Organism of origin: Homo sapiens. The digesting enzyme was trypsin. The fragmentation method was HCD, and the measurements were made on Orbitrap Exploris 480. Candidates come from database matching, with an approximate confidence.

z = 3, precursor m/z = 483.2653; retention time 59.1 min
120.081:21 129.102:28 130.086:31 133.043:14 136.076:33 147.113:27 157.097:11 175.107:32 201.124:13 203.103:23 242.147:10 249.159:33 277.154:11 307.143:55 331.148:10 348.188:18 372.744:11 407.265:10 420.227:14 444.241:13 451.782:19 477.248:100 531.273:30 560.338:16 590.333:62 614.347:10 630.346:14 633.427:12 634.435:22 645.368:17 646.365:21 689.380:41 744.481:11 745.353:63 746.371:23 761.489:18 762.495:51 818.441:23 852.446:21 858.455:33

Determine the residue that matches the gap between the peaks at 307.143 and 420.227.
The residue matching the gap of 113.084 is leucine or isoleucine (L/I), residue mass 113.084.

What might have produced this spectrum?
SKDSLVDIIGIC(+57.02)K (prob. 0.99)

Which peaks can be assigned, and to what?
477.25 y4 | 590.33 y5 | 307.14 y2 | 858.46 b8 | 130.09 y1-NH3 | 531.27 b5 | 129.10 y1-H2O | 147.11 y1 | 818.44 y7 | 133.04 immonium C(cam) | 630.35 b6 | 420.23 y3

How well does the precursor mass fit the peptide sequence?
-0.8 ppm, based on a calculated m/z of 483.2657.